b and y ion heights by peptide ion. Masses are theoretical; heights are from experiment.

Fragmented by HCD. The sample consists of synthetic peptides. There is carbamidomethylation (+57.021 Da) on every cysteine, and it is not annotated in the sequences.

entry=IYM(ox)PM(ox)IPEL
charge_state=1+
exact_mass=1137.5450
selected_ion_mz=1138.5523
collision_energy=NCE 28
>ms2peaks
277.155: 0.052 "b2"
424.190: 0.356 "b3"
521.243: 0.055 "b4"
618.317: 0.061 "y5"
668.278: 0.476 "b5"
715.370: 1.000 "y6"
781.362: 0.743 "b6"
862.405: 0.077 "y7"
878.415: 0.014 "b7"
1007.458: 0.029 "b8"
END

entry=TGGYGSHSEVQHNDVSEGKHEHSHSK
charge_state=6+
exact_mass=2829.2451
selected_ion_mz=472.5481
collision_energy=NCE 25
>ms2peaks
147.113: 0.076 "y1"
159.076: 0.998 "b2"
186.106: 0.022 "y3^2"
216.098: 0.154 "b3"
229.622: 0.156 "y4^2"
234.145: 0.168 "y2"
287.804: 0.083 "y7^3"
298.151: 0.081 "y5^2"
330.640: 0.032 "b7^2"
349.509: 0.757 "y9^3"
362.672: 0.069 "y6^2"
371.204: 0.057 "y3"
392.523: 0.030 "y10^3"
414.183: 0.066 "b12^3"
421.534: 0.169 "y11^3"
431.202: 0.526 "y7^2"
438.678: 0.032 "b9^2"
452.197: 0.102 "b13^3"
454.557: 0.139 "y12^3"
458.236: 0.183 "y4"
488.212: 0.102 "b10^2"
490.540: 0.191 "b14^3"
492.899: 0.116 "y13^3"
523.760: 0.425 "y9^2"
530.913: 0.181 "y14^3"
576.600: 0.436 "y15^3"
588.281: 0.207 "y10^2"
619.286: 0.053 "y16^3"
631.797: 1.000 "y11^2"
652.309: 0.206 "y17^3"
657.293: 0.080 "b19^3"
681.331: 0.219 "y12^2"
695.323: 0.086 "y18^3"
724.334: 0.339 "y19^3"
724.337: 0.339 "y6"
735.306: 0.100 "b14^2"
738.845: 0.191 "y13^2"
784.840: 0.060 "b15^2"
795.866: 0.183 "y14^2"
861.396: 0.055 "y7"
864.396: 0.080 "y15^2"
END

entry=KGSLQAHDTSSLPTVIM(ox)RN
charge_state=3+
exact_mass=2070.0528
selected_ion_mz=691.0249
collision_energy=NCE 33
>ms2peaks
133.061: 0.139 "y1"
186.124: 0.036 "b2"
273.156: 0.013 "b3"
275.144: 0.018 "y4^2"
289.162: 0.041 "y2"
324.679: 0.010 "y5^2"
361.701: 0.106 "b7^2"
375.202: 0.008 "y6^2"
386.240: 0.021 "b4"
419.214: 0.412 "b8^2"
423.729: 0.672 "y7^2"
436.197: 0.104 "y3"
469.738: 0.451 "b9^2"
480.271: 0.027 "y8^2"
513.254: 0.254 "b10^2"
514.298: 0.033 "b5"
549.281: 0.284 "y4"
556.770: 0.430 "b11^2"
585.336: 0.141 "b6"
613.312: 0.146 "b12^2"
648.350: 0.239 "y5"
661.839: 0.016 "b13^2"
712.362: 0.030 "b14^2"
722.394: 0.111 "b7"
743.870: 0.016 "y13^2"
749.397: 0.296 "y6"
837.421: 0.071 "b8"
846.450: 1.000 "y7"
938.469: 0.037 "b9"
959.534: 0.039 "y8"
971.986: 0.013 "y18^2"
1025.501: 0.023 "b10"
1046.566: 0.037 "y9"
1112.533: 0.094 "b11"
1133.598: 0.032 "y10"
1225.617: 0.139 "b12"
1234.646: 0.015 "y11"
END

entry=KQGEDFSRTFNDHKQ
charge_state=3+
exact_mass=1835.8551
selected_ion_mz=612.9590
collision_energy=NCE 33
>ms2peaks
147.076: 1.000 "y1"
257.161: 0.065 "b2"
275.171: 0.222 "y2"
412.230: 0.191 "y3"
527.257: 0.035 "y4"
558.252: 0.132 "b5"
566.778: 0.026 "y9^2"
640.313: 0.104 "y10^2"
641.300: 0.029 "y5"
697.826: 0.062 "y11^2"
705.320: 0.069 "b6"
713.323: 0.182 "b12^2"
781.853: 0.256 "b13^2"
790.858: 0.223 "y13^2"
845.900: 0.141 "b14^2"
854.887: 0.166 "y14^2"
END

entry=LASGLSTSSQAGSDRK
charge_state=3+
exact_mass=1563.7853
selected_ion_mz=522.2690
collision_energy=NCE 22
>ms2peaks
147.113: 0.001 "y1"
152.111: 0.001 "y2^2"
185.128: 0.200 "b2"
272.160: 0.025 "b3"
303.214: 0.010 "y2"
329.182: 0.008 "b4"
381.199: 0.001 "y7^2"
424.715: 0.002 "y8^2"
442.266: 0.020 "b5"
468.231: 0.006 "y9^2"
505.273: 0.001 "y4"
518.755: 0.032 "y10^2"
529.298: 0.003 "b6"
562.271: 0.135 "y11^2"
618.813: 0.033 "y12^2"
630.346: 0.002 "b7"
633.331: 0.006 "y6"
647.323: 0.107 "y13^2"
690.839: 1.000 "y14^2"
726.358: 0.206 "y15^2"
935.454: 0.001 "y9"
END

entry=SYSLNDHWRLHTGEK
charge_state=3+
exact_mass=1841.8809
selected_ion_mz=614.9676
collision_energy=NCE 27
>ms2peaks
147.113: 0.016 "y1"
251.103: 0.087 "b2"
333.177: 0.010 "y3"
338.135: 0.027 "b3"
420.738: 0.004 "y7^2"
434.225: 0.018 "y4"
513.778: 0.016 "y8^2"
571.283: 0.010 "y5"
582.307: 0.086 "y9^2"
639.821: 0.024 "y10^2"
684.367: 0.003 "y6"
696.842: 0.129 "y11^2"
705.339: 0.003 "b11^2"
753.384: 0.117 "y12^2"
796.900: 1.000 "y13^2"
848.895: 0.022 "b14^2"
878.432: 0.032 "y14^2"
1026.548: 0.009 "y8"
END

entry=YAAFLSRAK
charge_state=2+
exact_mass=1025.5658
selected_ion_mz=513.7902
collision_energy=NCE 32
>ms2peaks
147.113: 0.024 "y1"
218.150: 0.020 "y2"
235.108: 0.910 "b2"
287.687: 0.027 "y5^2"
306.145: 0.358 "b3"
361.221: 0.154 "y6^2"
374.251: 0.038 "y3"
396.740: 0.324 "y7^2"
405.219: 0.005 "b7^2"
432.259: 0.194 "y8^2"
453.213: 0.036 "b4"
461.283: 0.372 "y4"
566.297: 0.005 "b5"
574.367: 0.643 "y5"
721.436: 0.635 "y6"
792.473: 1.000 "y7"
809.430: 0.021 "b7"
863.510: 0.294 "y8"
880.468: 0.015 "b8"
END

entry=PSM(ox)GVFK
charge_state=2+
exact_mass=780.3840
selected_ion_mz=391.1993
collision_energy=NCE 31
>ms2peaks
147.113: 1.000 "y1"
185.092: 0.186 "b2"
294.181: 0.719 "y2"
332.127: 0.040 "b3"
389.149: 0.164 "b4"
393.250: 0.038 "y3"
450.271: 0.219 "y4"
488.217: 0.207 "b5"
597.307: 0.161 "y5"
684.339: 0.734 "y6"
END

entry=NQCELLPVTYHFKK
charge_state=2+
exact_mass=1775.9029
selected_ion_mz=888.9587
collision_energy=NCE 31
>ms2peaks
147.113: 0.025 "y1"
243.109: 0.311 "b2"
275.208: 0.036 "y2"
422.276: 0.035 "y3"
532.182: 0.207 "b4"
559.335: 0.115 "y4"
645.266: 0.152 "b5"
758.350: 0.043 "b6"
823.446: 0.162 "y6"
1019.567: 1.000 "y8"
1132.651: 0.238 "y9"
1245.735: 0.047 "y10"
1374.778: 0.048 "y11"
1534.809: 0.075 "y12"
END

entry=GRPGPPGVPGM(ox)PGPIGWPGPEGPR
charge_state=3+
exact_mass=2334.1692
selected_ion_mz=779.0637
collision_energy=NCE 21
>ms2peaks
175.119: 0.009 "y1"
214.130: 0.053 "b2"
329.193: 0.035 "y3"
355.185: 0.196 "y7^2"
359.703: 0.016 "b8^2"
368.204: 0.008 "b4"
408.230: 0.011 "b9^2"
436.741: 0.028 "b10^2"
448.225: 0.036 "y8^2"
510.258: 0.316 "b11^2"
555.289: 0.041 "y5"
558.785: 0.026 "b12^2"
581.804: 0.191 "y11^2"
587.295: 0.419 "b13^2"
612.310: 0.038 "y6"
619.331: 0.012 "b7"
635.822: 0.044 "b14^2"
658.841: 1.000 "y13^2"
692.364: 0.490 "b15^2"
709.363: 0.738 "y7"
718.399: 0.326 "b8"
720.874: 0.185 "b16^2"
732.359: 0.034 "y14^2"
809.396: 0.417 "y16^2"
813.914: 0.683 "b17^2"
862.440: 0.014 "b18^2"
872.474: 0.046 "b10"
890.951: 0.016 "b19^2"
895.442: 0.098 "y8"
952.464: 0.406 "y9"
1003.999: 0.019 "b21^2"
1019.509: 0.471 "b11"
1061.531: 0.087 "y22^2"
1065.548: 0.015 "y10"
1162.600: 0.224 "y11"
1173.583: 0.102 "b13"
1219.622: 0.027 "y12"
1316.675: 0.162 "y13"
1440.742: 0.023 "b16"
1626.821: 0.036 "b17"
END

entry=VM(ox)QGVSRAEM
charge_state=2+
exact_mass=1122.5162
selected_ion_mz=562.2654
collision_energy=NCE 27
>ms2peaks
150.058: 0.063 "y1"
247.111: 0.339 "b2"
279.101: 0.018 "y2"
350.138: 0.011 "y3"
375.170: 0.091 "b3"
387.700: 0.014 "b7^2"
423.219: 0.028 "b8^2"
432.191: 0.060 "b4"
439.213: 0.041 "y8^2"
487.740: 0.154 "b9^2"
506.239: 0.038 "y4"
512.731: 0.252 "y9^2"
531.260: 0.040 "b5"
593.271: 0.254 "y5"
692.340: 0.088 "y6"
749.361: 0.468 "y7"
774.393: 0.021 "b7"
845.430: 0.038 "b8"
877.420: 1.000 "y8"
974.472: 0.046 "b9"
1024.455: 0.048 "y9"
END